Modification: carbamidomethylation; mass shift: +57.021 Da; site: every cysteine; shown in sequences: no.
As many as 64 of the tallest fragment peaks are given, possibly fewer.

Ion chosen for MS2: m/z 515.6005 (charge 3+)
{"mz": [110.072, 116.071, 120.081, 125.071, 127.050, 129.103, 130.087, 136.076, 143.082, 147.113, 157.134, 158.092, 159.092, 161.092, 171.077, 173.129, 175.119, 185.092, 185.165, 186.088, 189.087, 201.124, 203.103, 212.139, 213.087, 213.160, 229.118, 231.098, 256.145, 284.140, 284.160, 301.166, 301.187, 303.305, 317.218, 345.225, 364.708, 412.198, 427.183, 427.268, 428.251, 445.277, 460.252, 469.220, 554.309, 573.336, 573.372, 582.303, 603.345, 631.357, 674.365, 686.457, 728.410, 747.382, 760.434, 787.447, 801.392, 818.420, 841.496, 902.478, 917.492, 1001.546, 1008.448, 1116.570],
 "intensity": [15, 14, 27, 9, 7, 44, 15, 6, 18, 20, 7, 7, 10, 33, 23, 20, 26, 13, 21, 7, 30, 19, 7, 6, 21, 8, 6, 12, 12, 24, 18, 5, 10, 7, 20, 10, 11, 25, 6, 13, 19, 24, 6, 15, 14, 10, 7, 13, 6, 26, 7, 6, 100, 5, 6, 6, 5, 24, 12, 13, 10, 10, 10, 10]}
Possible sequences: {"ISMPDVDLNMKGPK": "99%"}
PTMs: none
Error: +3.8 ppm
Backbone bonds with an ion: 8 of 13
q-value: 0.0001
Protein match: AHNAK nucleoprotein (Ahnak, E9Q616)
Protein's organism: Mus musculus
Matched peaks:
- y_1-H2O, 129.103
- y_1-NH3, 130.087
- y_1, 147.113
- a_2, 173.129
- b_2, 201.124
- y_3-NH3, 284.160
- y_3, 301.187
- y_6, 674.365
- y_7, 787.447
- y_8, 902.478
- y_9, 1001.546
- y_10, 1116.570
Further peaks fit a co-eluting peptide: LVNMLDAVR/2 at m/z 515.79, with y_1 175.119, b_2 213.160, y_3 345.225, y_4 460.252, y_5 573.336, y_7 818.420, y_8 917.492

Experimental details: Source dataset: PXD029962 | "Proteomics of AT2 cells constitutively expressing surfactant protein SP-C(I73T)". This one is from Mus musculus. Experimental condition: strain: C57BL/6J; material: isolated lung alveolar type 2 cells; genotype: Sftpc I73T knock-in (I73T/CreERT). Digestion of the proteins employed trypsin. Which instrument and fragmentation? Q Exactive HF and HCD.